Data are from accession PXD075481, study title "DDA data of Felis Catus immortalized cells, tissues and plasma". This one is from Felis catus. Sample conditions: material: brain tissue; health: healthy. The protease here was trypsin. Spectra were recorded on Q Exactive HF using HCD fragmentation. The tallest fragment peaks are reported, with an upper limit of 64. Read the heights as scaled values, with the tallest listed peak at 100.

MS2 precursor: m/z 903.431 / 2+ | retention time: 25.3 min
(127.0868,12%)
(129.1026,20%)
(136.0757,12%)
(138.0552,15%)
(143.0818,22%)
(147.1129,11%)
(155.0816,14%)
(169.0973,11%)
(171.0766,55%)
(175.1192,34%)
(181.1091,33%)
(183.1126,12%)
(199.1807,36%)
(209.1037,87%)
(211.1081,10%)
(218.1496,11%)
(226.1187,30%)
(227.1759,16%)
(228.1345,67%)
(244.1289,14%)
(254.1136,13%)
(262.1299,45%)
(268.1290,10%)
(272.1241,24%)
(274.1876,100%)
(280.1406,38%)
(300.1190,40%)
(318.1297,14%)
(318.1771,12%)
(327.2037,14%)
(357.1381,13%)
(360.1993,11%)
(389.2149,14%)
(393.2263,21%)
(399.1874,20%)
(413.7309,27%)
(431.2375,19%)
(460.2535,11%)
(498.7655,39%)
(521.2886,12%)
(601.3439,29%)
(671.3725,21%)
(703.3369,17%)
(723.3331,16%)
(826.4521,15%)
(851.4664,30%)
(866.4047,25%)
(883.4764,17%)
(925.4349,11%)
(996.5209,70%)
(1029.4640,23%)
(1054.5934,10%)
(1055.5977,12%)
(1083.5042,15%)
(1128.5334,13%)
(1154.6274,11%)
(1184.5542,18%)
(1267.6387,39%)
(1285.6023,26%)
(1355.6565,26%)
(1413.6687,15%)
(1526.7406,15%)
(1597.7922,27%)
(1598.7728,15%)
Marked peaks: y1 +R at 175.12 | y2 +V at 274.19 | y3 +D at 389.21 | y9 at 925.43 | y11 +SA at 1083.50 | y12 +T at 1184.55 | y13 +T at 1285.60 | y14 +Q at 1413.67 | y15 +L at 1526.74 | y16 +A at 1597.79 | b2 +HA at 209.10 | b3 +A at 280.14 | b4 +L at 393.23 | b5 +Q at 521.29 | b3-H2O at 262.13 | a2 at 181.11
Top candidate: HAALQTTSAGSGSFTDVR [99%]
Modified residues: none
Formula: C75H120N24O28
Explained intensity: 33%
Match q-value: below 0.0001
Protein: Fibronectin (FN1, A0ABI7ZUC0)
Location: 273-290
Protein's organism: Felis catus
Observed mass: 1804.847 Da
Residues the ladder does not order: H1-A2, S8-A9, G10-T15